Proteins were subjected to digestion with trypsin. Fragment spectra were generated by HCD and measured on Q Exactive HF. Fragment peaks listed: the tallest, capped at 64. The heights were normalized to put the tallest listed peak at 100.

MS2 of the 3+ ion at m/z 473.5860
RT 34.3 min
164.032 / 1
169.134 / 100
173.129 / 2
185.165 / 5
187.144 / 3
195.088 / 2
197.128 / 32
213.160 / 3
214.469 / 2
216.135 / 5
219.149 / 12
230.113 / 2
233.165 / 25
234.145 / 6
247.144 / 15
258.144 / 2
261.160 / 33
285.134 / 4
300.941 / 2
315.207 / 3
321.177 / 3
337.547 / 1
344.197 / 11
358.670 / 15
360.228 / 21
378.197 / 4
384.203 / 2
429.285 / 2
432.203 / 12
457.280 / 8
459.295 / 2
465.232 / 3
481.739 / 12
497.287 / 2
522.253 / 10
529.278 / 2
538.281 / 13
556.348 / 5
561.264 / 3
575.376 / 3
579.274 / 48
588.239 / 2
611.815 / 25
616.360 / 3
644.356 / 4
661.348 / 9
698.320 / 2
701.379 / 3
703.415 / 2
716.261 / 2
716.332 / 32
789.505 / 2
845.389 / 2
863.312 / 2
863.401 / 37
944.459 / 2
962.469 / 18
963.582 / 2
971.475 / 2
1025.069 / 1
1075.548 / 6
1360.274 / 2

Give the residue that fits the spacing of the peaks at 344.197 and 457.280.
Observed 113.083, residue mass 113.084, matched to leucine or isoleucine (L/I).

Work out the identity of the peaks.
y2 +SK = 234.145; y3 +S = 321.177; y4 +G = 378.197; y5 +S = 465.232; y6 +G = 522.253; y7 +G = 579.274; y8 +H = 716.332; y8^2 = 358.670; y9 +F = 863.401; y9^2 = 432.203; y10 +V = 962.469; y10^2 = 481.739; y11 +L = 1075.548; y11^2 = 538.281; y12^2 +F = 611.815; y13^2 +V = 661.348; b2 +PV = 197.128; b3 +F = 344.197; b4 +L = 457.280; b5 +V = 556.348; b6 +F = 703.415; y2-H2O = 216.135; y7-H2O = 561.264; y8-H2O = 698.320; y9-H2O = 845.389; y10-H2O = 944.459; y11-H2O^2 = 529.278; a2 = 169.134; a4 = 429.285; LV-CO internal = 185.165; HG internal = 195.088; LV internal = 213.160; VF-CO internal = 219.149; FL-CO internal = 233.165; VF internal = 247.144; FL internal = 261.160; FH internal = 285.134; VFL internal = 360.228; VFH internal = 384.203; VFLV internal = 459.295; LVFH internal = 497.287

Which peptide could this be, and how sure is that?
PVFLVFHGGSGSSK 99%

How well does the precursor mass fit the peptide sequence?
Calculated m/z: 473.5857; error: +0.5 ppm.

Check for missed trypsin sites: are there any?
No missed sites.

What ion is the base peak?
The peak at m/z 169.134 is a2: the first 2 residues (PV), charge 1+, minus CO.